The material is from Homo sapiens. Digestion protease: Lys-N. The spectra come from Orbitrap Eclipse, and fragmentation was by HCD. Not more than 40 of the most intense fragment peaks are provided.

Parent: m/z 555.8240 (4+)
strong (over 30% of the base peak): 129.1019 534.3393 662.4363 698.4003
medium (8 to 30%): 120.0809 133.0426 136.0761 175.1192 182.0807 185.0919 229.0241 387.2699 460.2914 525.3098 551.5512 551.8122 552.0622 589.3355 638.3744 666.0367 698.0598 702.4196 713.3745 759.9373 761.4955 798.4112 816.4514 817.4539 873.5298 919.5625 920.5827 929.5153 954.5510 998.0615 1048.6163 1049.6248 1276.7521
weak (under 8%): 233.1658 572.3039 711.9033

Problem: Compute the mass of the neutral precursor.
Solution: Evaluating 4 × (m/z − 1.00728) gives 2219.267 Da.

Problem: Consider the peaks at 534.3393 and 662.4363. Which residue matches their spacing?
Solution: Peak-to-peak difference 128.0970; matches lysine (K), residue mass 128.0950.

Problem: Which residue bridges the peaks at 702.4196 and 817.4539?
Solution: They sit 115.0343 apart, and that matches aspartate (D) (residue mass 115.0269).

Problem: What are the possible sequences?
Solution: KPSYLIDKNLESAVKFIVR, 99%

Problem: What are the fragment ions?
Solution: 175.1192 -> y(1), 387.2699 -> y(3), 534.3393 -> y(4), 662.4363 -> y(5), 761.4955 -> y(6), 919.5625 -> y(8), 460.2914 -> y(8)++, 1048.6163 -> y(9), 638.3744 -> y(11)++, 759.9373 -> y(13)++, 954.5510 -> y(16)++, 998.0615 -> y(17)++, 698.0598 -> y(18)+++, 589.3355 -> b(5), 702.4196 -> b(6), 817.4539 -> b(7), 572.3039 -> b(5)-NH3, 185.0919 -> int. PS, 120.0809 -> immonium F, 136.0761 -> immonium Y, 698.4003 -> y(18)+++ M+1, 1049.6248 -> y(9) M+1

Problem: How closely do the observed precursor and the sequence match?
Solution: theoretical_mz=555.8242; error=-0.4 ppm.

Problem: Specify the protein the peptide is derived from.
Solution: Nck-associated protein 1 (NCKAP1, Q9Y2A7), residues 44 to 62.